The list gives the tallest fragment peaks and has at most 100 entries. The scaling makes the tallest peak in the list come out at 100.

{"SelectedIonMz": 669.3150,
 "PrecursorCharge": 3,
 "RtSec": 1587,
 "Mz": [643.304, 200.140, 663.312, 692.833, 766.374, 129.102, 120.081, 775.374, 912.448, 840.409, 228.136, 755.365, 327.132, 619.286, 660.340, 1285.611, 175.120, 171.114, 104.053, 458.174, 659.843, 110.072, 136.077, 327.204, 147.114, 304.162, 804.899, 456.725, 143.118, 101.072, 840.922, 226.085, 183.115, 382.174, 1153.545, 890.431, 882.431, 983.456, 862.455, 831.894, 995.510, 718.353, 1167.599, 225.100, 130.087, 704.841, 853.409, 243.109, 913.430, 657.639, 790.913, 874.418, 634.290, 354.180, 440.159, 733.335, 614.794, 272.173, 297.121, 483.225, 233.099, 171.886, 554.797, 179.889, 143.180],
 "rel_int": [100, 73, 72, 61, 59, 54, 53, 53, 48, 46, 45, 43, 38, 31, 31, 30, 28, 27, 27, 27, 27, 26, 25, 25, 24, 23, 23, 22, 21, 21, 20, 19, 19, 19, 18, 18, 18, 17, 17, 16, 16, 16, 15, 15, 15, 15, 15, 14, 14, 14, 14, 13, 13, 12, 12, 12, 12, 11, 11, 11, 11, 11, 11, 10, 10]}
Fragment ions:
643.304 → y12 2+
663.312 → precursor-H2O 3+
692.833 → y13 2+
766.374 → y14 2+
120.081 → Imm-F
775.374 → y6
912.448 → y7
327.132 → b3-NH3
619.286 → y4
1285.611 → y12
175.120 → y1
104.053 → Imm-M
458.174 → b4-NH3
110.072 → Imm-H
304.162 → y2
456.725 → y7 2+
101.072 → a1
226.085 → b2-NH3
1153.545 → y10-H2O
882.431 → y16 2+
983.456 → y8
831.894 → y15 2+
718.353 → y5
225.100 → b2-H2O
243.109 → b2
634.290 → y12-H2O 2+
614.794 → y11 2+
483.225 → y8-H2O 2+
233.099 → int. TM
Interpretation: QNTMFVGGSTAHGVWEER (confidence 0.99)
Formula: C86H128N26O28S | Intensity explained: 53% | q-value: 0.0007 | Protein: Methylene-tetrahydrofolate reductase C terminal (SAMN02745219_00965, A0A1M6DLW0) | Protein positions: 114-131 | Peptide ends: one end was not made by the enzyme

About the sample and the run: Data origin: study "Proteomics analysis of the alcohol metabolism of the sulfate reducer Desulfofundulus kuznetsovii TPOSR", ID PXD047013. The sample material stems from Desulfofundulus sp. TPOSR. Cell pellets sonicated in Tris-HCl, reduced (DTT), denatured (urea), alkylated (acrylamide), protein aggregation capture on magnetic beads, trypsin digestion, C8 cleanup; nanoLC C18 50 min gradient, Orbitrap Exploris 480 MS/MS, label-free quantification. Experimental condition: strain: TPOSR (DSM 110707); genome: GCF_011393055.1; material: cells; treatment: lactate (20 mM) as electron donor; time: mid-exponential phase. The sample was digested using trypsin. Mass spectrometer: Orbitrap Exploris 480. Fragmentation method: HCD.